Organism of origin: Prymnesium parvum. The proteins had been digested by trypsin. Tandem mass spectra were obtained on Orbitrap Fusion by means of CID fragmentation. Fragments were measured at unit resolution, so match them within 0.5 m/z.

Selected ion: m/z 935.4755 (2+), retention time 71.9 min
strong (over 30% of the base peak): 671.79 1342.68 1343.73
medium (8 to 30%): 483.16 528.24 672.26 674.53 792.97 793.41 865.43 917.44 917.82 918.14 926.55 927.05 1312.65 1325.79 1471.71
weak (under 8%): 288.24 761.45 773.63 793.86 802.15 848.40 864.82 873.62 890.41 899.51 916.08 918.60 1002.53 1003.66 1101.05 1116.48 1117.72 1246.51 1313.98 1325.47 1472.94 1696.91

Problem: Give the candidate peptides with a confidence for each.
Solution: GLDLEPENTQVKEELR - near certain

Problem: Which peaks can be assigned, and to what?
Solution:
288.24: y2
528.24: b5
671.79: y11^2
674.53: y5
793.41: y13^2
848.40: b15^2
926.55: precursor-H2O^2
1002.53: y8
1116.48: y9
1342.68: y11
1343.73: y11 iso1
1471.71: y12

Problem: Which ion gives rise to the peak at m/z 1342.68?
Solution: m/z 1342.68 represents y11, namely the last 11 residues (PENTQVKEELR), charge 1+.

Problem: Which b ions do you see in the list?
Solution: b5 and b15.

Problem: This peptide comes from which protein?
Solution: Uncharacterized protein (AB1Y20_005325, A0AB34J5M3), residues 770 to 785.

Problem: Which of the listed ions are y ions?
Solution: y2, y5, y8, y9, y11, y12 and y13.